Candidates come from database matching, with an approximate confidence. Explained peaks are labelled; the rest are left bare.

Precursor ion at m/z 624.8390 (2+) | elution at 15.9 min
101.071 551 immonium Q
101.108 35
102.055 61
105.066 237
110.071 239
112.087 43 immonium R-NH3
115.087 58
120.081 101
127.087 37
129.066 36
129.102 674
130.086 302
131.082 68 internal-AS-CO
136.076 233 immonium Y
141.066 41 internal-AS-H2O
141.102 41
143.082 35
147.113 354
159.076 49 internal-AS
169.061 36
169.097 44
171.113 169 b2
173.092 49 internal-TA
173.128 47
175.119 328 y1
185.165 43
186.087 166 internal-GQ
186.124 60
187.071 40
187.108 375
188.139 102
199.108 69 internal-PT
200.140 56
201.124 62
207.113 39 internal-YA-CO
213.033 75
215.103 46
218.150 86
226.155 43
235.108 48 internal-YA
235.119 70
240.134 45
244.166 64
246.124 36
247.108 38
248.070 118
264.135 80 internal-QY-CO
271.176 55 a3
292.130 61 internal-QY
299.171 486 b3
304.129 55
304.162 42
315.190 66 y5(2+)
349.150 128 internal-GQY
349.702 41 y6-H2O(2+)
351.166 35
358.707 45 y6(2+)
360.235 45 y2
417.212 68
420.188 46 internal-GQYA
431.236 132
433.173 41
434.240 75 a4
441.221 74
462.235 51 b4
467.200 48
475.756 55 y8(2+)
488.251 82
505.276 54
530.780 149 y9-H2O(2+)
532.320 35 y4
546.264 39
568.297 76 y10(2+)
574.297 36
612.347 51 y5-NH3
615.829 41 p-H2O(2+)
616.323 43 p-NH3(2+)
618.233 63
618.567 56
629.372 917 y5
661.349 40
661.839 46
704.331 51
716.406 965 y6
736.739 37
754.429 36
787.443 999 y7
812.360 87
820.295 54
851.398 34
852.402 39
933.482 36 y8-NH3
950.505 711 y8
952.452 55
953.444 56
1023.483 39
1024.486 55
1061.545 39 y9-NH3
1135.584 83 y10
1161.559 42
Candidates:
* LGQYASPTAK[+57.0215]R (90%)
Modified residues: carbamidomethylation on K10 | Chemical formula: C54H89N17O17 | Calculated mass: 1247.6622 Da | Matched intensity: 58% | Cleavages seen: 9 of 10 | Neutral mass: 1247.663 Da | Order not fixed by the main ion series: T8-A9

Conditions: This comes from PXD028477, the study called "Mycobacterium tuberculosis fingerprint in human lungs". Species in the dataset: Homo sapiens and Mycobacterium tuberculosis H37Rv. Sample details: material: exhaled breath condensate; extract: total protein, trypsin digest. Digestion of the proteins employed trypsin. Spectrometer: Q Exactive HF-X.